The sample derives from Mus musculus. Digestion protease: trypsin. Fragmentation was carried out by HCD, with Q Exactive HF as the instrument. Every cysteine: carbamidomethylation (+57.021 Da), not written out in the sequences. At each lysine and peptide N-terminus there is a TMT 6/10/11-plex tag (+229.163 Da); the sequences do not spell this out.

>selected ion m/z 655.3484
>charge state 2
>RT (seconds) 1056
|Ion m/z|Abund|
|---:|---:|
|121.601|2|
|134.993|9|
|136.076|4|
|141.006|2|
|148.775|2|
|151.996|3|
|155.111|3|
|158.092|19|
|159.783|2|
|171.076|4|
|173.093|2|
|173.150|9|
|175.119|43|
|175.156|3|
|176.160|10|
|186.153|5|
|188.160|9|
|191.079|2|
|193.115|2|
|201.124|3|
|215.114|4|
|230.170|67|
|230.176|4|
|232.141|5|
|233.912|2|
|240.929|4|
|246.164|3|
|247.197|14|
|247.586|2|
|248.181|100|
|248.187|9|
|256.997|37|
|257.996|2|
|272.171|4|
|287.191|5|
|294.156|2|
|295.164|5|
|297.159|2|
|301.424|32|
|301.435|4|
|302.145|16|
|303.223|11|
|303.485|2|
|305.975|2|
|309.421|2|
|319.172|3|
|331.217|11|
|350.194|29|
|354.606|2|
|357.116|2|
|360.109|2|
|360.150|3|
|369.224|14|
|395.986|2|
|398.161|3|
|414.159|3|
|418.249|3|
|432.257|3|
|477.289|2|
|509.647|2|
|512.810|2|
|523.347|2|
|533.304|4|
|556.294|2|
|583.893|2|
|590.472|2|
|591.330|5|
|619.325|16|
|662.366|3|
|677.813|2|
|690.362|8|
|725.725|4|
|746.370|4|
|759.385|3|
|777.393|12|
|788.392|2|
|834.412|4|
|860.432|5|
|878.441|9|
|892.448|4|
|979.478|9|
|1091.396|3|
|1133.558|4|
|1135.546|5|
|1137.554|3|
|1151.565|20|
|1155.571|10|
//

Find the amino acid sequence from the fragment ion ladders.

The neutral mass is 1308.682 Da for the 2+ precursor at m/z 655.3484.

y series, C-terminal end first, starting from the mass of water plus a proton (19.018):
y1 175.119: +156.101 = R
y2 232.141: +57.022 = G
y3 319.172: +87.031 = S
y4 432.257: +113.085 = L/I
y5 533.304: +101.047 = T
y ion 892.448: +359.144 = residues not identified by this step
y ion 979.478: +87.030 = S
MH+ - last y ion: 330.21 = T with the terminal +229.16

Series: b; read from: N-terminus; start: a proton (1.007):
b1 331.217: +330.210 = T with the terminal +229.16
b2 418.249: +87.032 = S
b4 619.325: +201.076 = a mass that would fit N + S
b5 690.362: +71.037 = A
b6 777.393: +87.031 = S
b7 878.441: +101.048 = T

Combined: TS{201.076}ASTLSGR. These steps give only the mass of each gap. Mass does not tell L from I, so L stands for either.

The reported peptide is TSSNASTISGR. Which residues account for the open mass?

SN accounts for the 201.076 gap (calc. 201.075).
Total: 1308.684 Da calculated, 1308.682 Da from the precursor.

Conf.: 0.99
Fragment assignments: [(230.170, "cleaved tag"), (175.119, "y1"), (158.092, "y1-NH3"), (619.325, "b4"), (302.145, "y3-NH3"), (777.393, "b6"), (303.223, "a1"), (331.217, "b1"), (878.441, "b7"), (979.478, "y10"), (690.362, "b5"), (232.141, "y2"), (591.330, "a4"), (860.432, "b7-H2O"), (533.304, "y5"), (215.114, "y2-NH3"), (892.448, "y9"), (432.257, "y4"), (418.249, "b2"), (319.172, "y3"), (759.385, "b6-H2O"), (662.366, "a5"), (360.150, "internal SSNA"), (788.392, "y8-NH3"), (477.289, "a3")]